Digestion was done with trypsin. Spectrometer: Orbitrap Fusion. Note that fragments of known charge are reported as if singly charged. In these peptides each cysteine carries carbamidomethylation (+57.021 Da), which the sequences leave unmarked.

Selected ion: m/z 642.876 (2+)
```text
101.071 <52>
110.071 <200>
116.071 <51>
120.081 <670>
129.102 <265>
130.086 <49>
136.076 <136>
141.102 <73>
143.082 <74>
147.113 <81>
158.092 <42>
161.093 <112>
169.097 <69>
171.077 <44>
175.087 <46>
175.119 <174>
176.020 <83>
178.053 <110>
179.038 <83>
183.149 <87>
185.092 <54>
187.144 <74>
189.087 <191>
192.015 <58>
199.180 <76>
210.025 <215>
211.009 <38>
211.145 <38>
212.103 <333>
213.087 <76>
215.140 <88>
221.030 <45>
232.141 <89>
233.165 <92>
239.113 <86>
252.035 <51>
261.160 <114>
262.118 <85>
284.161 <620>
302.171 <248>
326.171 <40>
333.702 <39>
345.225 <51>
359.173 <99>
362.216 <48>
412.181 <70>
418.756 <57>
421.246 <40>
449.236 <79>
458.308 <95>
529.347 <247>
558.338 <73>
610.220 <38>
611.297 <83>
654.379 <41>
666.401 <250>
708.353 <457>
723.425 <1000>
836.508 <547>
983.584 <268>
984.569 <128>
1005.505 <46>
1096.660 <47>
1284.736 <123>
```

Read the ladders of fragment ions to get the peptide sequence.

Precursor m/z 642.876 at 2+ works out to 1283.737 Da neutral mass.

We read the y series from the C-terminus, starting from water plus a proton (19.018):
y1 175.119: +156.101 = R
y2 232.141: +57.022 = G
y3 345.225: +113.084 = L/I
y4 458.308: +113.083 = L/I
y5 529.347: +71.039 = A
y6 666.401: +137.054 = H
y7 723.425: +57.024 = G
y8 836.508: +113.083 = L/I
y9 983.584: +147.076 = F
y10 1096.660: +113.076 = L/I
Spacing between the final y ion and MH+: 188.08 = a gap that could be S + T

b ions read from the N-terminal end; the starting point is a proton (1.007):
b2 189.087: +188.080 = a gap that could be G + M, or S + T
b3 302.171: +113.084 = L/I
b4 449.236: +147.065 = F

Partial sequence: <gap 188.080>LFLGHALLGR. L = Leu or Ile.

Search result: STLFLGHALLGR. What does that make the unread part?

188.080 Da is ST, whose residues add up to 188.080.
Whole peptide: calculated 1283.735 Da, measured 1283.737.

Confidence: 99%
Annotated peaks: imm H 110.071, imm F 120.081, y1-NH3 158.092, a2 161.093, b2-H2O 171.077, y1 175.119, internal TL-CO 187.144, b2 189.087, internal TL 215.140, y2 232.141, internal LF-CO 233.165, internal LF 261.160, b3-H2O 284.161, b3 302.171, y6^2 333.702, y3 345.225, y7^2 362.216, y8^2 418.756, a4 421.246, b4 449.236, y4 458.308, y5 529.347, y6 666.401, y7 723.425, y8 836.508, y9 983.584, y10 1096.660, precursor 1284.736